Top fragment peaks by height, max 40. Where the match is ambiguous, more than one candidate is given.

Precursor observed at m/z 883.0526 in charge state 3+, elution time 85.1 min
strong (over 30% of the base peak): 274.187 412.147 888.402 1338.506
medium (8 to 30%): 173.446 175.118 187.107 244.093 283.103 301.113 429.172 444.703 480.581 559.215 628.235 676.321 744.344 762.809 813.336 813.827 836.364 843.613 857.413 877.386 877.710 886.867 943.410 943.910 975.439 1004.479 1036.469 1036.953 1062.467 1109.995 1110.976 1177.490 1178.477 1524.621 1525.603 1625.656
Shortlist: {"QDGQFSVLFTK(cm)C(cm)DSSPDSAEDVR": 0.75, "other": 0.25}
Fragment assignments:
| m/z | ion |
|---|---|
| 175.118 | y_1+ |
| 187.107 | internal SV |
| 244.093 | b_2+ |
| 274.187 | y_2+ |
| 283.103 | b_3-H2O+ |
| 301.113 | b_3+ |
| 412.147 | b_4-NH3+ |
| 429.172 | b_4+ |
| 444.703 | y_8++ |
| 559.215 | b_5-NH3+ |
| 676.321 | y_6+ |
| 762.809 | y_13++ |
| 813.336 | y_14++ |
| 857.413 | b_8-H2O+ |
| 877.386 | p-NH3+++ |
| 886.867 | y_15++ |
| 888.402 | y_8+ |
| 943.410 | y_16++ |
| 943.910 | y_16++ M+1 |
| 975.439 | y_9+ |
| 1004.479 | b_9-H2O+ |
| 1036.469 | y_18++ |
| 1062.467 | y_10+ |
| 1109.995 | y_19++ |
| 1177.490 | y_11+ |
| 1178.477 | b_21-H2O++ |
| 1338.506 | y_12+ |
| 1524.621 | y_13+ |
| 1625.656 | y_14+ |

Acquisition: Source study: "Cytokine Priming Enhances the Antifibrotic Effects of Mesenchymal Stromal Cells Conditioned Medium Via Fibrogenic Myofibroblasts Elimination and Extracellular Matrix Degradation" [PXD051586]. The sample was taken from Homo sapiens. Experimental condition: strain: adipose-derived mesenchymal stromal cells; material: conditioned medium; treatment: none (resting); extract: proteins retained on 3 kDa filter. Digestion of the proteins employed trypsin. The experiment used Orbitrap Fusion as its mass spectrometer.